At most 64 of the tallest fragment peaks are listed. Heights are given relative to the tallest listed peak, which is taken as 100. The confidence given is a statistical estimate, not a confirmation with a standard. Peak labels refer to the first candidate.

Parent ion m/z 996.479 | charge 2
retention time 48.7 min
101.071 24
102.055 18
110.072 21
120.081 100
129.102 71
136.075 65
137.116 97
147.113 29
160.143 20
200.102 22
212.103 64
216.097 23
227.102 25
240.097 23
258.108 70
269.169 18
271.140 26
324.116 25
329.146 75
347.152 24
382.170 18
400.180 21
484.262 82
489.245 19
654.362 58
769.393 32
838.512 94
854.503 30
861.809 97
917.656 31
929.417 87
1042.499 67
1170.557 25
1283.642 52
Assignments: 137.116 (y1-H2O), 929.417 (y8), 484.262 (y4), 329.146 (b4-H2O), 258.108 (b3-H2O), 1042.499 (y9), 136.075 (immonium Y), 654.362 (y6), 1283.642 (y11), 769.393 (y7), 271.140 (AAQ internal), 1170.557 (y10), 347.152 (b4), 101.071 (immonium Q), 216.097 (NT internal), 200.102 (AQ internal), 400.180 (b5-H2O), 269.169 (y2)
Proposed peptide: SSTAAQYLQIC[Carbamidomethyl]DGINTNK[Label:13C(6)15N(2)] 99%
Mods: carbamidomethylation on C11 and a heavy SILAC label on K18
Elemental formula: C76[13C]6H134N22[15N]2O31S
Intensity explained: 56%
Protein: Zinc finger protein 711 (ZNF711, Q9Y462)
Taxon: Homo sapiens

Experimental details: The sample under study is from Homo sapiens. Recorded for this sample: strain: HEK293T; material: nuclear extract pull-down; extract: mononucleosome pull-down, in-gel digest; bait: H2AK119ub1 mononucleosome and unmodified H2A mononucleosome mixed. Digestion: trypsin. Spectra were acquired by HCD fragmentation; the instrument was Q Exactive.